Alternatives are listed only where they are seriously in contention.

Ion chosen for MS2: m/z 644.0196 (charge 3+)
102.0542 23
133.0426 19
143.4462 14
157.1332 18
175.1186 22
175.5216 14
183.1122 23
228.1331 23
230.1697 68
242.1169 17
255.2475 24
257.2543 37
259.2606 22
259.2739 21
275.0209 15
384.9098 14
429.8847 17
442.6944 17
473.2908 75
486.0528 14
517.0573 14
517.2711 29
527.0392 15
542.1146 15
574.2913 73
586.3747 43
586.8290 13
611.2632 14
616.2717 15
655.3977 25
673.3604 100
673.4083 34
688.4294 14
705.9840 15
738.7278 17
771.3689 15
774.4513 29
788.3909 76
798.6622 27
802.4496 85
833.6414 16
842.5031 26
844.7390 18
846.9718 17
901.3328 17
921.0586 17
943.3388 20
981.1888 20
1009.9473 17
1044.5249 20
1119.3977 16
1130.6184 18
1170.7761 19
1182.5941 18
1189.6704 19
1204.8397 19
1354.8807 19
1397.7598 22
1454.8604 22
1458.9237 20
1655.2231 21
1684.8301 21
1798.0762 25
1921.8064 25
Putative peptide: DK[+229.1629]LSELNIDVGPSASR - 99%
Calculated mass: 1929.0370 Da
Precursor error: -0.0 ppm
Bonds covered: 9 of 15
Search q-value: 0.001
From protein: Microtubule-associated protein 1 (MGAL_10B001951, A0A8B6FCP0)
Residues: 1495-1510
Protein's organism: Mytilus galloprovincialis
Neutral mass: 1929.037 Da
Residues the ladder does not order: D1-K2, L6-I8, P12-S15
Explained peaks: 175.1186 is y1 +R; 517.2711 is y5; 574.2913 is y6 +G; 673.3604 is y7 +V; 788.3909 is y8 +D; 473.2908 is b2 +DK[+229.1629]; 586.3747 is b3 +L; 673.4083 is b4 +S; 802.4496 is b5 +E; 655.3977 is b4-H2O; 774.4513 is a5; 102.0542 is imm(E); 230.1697 is cleaved tag

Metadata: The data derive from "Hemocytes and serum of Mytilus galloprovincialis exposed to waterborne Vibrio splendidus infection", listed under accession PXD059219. Species of origin: Mytilus galloprovincialis. Conditions of this sample: run type: fraction series; material: hemocytes; tmt mix: 5 control and 5 Vibrio splendidus infected pools; fraction: high pH fraction 3. Proteolysis: trypsin. Source instrument: LTQ Orbitrap Elite.